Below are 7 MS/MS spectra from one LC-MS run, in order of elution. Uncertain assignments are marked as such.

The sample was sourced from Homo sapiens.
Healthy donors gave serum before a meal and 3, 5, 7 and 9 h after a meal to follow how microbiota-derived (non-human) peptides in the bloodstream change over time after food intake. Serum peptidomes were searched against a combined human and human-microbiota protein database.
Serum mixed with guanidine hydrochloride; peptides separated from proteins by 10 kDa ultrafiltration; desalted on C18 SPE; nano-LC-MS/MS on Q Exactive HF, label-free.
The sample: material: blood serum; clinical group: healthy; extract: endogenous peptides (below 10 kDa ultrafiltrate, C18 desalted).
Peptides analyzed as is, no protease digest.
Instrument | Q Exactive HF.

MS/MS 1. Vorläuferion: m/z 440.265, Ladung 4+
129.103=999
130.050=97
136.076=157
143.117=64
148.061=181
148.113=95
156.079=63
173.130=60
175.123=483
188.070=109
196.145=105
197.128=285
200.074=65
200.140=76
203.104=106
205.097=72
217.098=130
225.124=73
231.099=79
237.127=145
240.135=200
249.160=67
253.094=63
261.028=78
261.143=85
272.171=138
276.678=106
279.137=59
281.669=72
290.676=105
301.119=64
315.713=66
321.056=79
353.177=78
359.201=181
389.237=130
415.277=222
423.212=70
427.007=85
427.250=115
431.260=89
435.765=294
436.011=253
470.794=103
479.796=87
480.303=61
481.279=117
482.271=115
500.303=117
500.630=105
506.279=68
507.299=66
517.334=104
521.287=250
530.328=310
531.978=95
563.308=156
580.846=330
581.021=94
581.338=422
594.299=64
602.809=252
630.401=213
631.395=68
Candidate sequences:
1. QLEKVTTEAKLKKLE [confident]
Marked peaks: 130.050 -> y_1-H2O | 148.061 -> y_1 | 225.124 -> b_2-NH3 | 261.143 -> y_2 | 290.676 -> b_5-H2O++ | 315.713 -> y_5++ | 353.177 -> b_3-H2O | 389.237 -> y_3 | 415.277 -> y_7++ | 435.765 -> precursor-H2O++++ | 436.011 -> precursor-NH3++++ | 470.794 -> y_8-H2O++ | 479.796 -> y_8++ | 481.279 -> b_4-H2O | 500.303 -> y_4-NH3 | 517.334 -> y_4 | 530.328 -> y_9++ | 580.846 -> y_10++ | 581.338 -> b_5-NH3

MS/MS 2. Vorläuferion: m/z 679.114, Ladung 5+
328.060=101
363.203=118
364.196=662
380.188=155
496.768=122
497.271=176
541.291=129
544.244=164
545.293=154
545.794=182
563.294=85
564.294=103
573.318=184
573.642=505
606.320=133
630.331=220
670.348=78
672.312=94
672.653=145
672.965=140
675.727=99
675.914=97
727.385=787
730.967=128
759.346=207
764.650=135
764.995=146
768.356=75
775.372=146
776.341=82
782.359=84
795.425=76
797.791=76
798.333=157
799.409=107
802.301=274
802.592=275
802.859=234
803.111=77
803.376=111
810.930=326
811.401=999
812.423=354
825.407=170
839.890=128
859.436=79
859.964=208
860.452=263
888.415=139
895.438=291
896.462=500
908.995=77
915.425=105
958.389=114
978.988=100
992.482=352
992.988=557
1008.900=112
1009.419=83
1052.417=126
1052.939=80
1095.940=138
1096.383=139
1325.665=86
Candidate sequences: no peptide assigned

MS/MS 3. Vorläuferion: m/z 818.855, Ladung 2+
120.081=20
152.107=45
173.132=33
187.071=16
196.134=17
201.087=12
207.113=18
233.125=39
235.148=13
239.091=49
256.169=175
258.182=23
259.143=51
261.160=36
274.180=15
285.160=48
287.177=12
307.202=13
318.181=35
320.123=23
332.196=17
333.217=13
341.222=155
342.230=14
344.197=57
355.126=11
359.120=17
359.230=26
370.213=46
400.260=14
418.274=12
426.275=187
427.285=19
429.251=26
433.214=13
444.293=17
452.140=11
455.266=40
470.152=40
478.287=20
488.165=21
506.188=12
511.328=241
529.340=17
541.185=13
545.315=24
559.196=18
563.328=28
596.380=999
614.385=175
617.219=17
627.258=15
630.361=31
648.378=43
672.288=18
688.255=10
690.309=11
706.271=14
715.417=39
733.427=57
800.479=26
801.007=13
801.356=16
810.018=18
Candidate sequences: unidentified

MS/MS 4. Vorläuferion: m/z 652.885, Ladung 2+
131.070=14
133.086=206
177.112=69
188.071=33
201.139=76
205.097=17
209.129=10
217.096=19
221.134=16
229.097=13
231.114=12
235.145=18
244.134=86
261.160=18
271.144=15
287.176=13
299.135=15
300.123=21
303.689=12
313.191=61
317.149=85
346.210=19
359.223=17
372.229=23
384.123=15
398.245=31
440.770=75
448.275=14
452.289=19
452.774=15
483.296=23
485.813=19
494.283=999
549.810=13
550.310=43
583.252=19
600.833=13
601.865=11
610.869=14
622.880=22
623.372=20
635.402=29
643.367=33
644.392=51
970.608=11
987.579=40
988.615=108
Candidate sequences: no reliable match

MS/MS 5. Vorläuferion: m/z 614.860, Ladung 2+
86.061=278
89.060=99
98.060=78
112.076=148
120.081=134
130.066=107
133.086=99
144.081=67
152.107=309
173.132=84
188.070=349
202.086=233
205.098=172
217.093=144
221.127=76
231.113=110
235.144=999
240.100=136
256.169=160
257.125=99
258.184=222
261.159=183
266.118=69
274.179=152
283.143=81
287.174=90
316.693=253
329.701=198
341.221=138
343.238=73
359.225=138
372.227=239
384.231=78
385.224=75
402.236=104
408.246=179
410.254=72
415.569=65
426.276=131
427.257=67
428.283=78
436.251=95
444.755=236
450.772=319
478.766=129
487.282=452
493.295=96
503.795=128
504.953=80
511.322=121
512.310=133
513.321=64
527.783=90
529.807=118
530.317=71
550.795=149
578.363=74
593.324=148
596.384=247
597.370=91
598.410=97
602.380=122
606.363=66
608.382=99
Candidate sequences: unassigned

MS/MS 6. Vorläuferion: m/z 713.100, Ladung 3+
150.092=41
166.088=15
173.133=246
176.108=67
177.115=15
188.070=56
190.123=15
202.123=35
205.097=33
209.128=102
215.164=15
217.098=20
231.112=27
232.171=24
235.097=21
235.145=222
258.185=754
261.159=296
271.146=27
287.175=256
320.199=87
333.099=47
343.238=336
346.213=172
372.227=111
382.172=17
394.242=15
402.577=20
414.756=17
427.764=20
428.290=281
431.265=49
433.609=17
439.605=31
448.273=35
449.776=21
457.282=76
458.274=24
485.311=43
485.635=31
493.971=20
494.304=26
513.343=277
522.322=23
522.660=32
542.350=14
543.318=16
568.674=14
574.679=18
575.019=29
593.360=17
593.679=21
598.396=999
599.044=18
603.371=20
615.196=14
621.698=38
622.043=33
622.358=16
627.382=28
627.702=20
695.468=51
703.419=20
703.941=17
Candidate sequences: no confident match

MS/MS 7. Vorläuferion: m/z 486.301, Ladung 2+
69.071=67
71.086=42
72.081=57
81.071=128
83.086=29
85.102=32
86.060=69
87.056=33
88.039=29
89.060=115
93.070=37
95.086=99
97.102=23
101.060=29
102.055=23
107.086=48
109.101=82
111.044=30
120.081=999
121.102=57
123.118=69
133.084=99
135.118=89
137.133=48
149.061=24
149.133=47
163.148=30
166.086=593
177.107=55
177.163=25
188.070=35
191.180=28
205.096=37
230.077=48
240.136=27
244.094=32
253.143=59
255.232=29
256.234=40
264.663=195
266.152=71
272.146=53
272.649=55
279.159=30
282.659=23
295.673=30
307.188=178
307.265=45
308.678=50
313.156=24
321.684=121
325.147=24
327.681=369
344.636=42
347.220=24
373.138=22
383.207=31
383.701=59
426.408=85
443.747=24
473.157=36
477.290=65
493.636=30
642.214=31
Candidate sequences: no reliable match